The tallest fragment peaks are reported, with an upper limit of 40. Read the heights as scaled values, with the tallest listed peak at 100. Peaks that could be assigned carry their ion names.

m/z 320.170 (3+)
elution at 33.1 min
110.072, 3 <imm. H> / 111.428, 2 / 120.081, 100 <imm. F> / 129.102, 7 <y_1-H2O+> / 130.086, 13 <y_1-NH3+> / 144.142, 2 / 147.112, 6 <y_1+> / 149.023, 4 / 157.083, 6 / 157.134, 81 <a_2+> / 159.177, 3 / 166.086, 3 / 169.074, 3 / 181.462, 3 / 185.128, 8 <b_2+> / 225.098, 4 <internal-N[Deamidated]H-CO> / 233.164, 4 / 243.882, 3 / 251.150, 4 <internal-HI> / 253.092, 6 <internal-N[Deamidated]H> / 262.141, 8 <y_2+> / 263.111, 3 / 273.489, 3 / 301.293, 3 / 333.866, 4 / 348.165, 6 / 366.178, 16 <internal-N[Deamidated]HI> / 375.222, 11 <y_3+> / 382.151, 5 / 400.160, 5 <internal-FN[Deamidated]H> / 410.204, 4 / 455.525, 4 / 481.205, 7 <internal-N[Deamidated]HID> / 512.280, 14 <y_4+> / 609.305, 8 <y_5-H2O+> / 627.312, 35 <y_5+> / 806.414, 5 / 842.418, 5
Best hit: ALFN[Deamidated]HIDK
Confidence in the match: 0.99
Mods: deamidation on N4 | Calculated mass: 957.4920 Da | Matched intensity: 82% | Bond coverage: 6 of 7 | From protein: RNA polymerase II-associated protein 3 (RPAP3, Q9H6T3) | Location: 641-648 | Taxon: Homo sapiens | Order not fixed by the main ion series: A1-L2

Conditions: Derived from Homo sapiens. Digestion protease: trypsin. Peptide fragmentation: HCD.